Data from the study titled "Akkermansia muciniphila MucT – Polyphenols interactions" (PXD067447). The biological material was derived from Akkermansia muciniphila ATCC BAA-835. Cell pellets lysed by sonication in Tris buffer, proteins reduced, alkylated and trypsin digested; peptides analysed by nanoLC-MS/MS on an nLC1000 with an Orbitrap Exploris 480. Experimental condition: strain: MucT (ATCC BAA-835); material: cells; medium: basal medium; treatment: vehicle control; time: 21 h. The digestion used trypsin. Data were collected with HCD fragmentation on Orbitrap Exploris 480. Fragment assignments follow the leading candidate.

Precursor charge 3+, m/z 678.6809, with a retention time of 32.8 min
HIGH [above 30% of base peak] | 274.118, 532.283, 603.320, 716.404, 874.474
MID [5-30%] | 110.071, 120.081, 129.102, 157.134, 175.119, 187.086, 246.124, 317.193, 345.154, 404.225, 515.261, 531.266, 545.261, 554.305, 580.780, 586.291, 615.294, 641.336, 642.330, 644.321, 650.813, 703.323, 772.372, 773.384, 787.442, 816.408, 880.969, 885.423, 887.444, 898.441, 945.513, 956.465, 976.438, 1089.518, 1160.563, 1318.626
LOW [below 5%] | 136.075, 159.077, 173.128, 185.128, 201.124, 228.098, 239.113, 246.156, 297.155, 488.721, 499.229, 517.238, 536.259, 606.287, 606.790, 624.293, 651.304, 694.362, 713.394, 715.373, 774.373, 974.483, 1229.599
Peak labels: y1 at 175.119 | y2 at 246.156 | y3 at 317.193 | y4 at 404.225 | y5 at 532.283 | y6 at 603.320 | y7 at 716.404 | y8 at 787.442 | y9 at 874.474 | y10 at 945.513 | y18^2 at 880.969 | b2 at 274.118 | b3 at 345.154 | b5 at 517.238 | b9 at 976.438 | b9^2 at 488.721 | b10 at 1089.518 | b10^2 at 545.261 | b11 at 1160.563 | b11^2 at 580.780 | b12^2 at 624.293 | b13 at 1318.626 | y5-NH3 at 515.261 | y6-NH3 at 586.291 | b5-H2O at 499.229 | b10-H2O^2 at 536.259 | b12-H2O^2 at 615.294 | b13-H2O^2 at 650.813 | b13-NH3^2 at 651.304 | a2 at 246.124 | int(LA-CO) at 157.134 | int(AS) at 159.077 | int(LA) at 185.128
Proposed peptide: SWATAKSEDLASAIAQSAAR
Confidence: 0.99
Other possibilities: none found
Mods: none
Elemental formula: C86H140N26O31
Precursor mass error: +1.5 ppm
Intensity explained: 73%
Bond coverage: 14 of 19
Taxon: Akkermansia muciniphila
Apparently also in the isolation window: AGRTDVLKVMNEAIAAPAQMSPNAPR/4 at m/z 677.86, with y5 at 554.305 | y6 at 641.336 | b7 at 713.394 | y7 at 772.372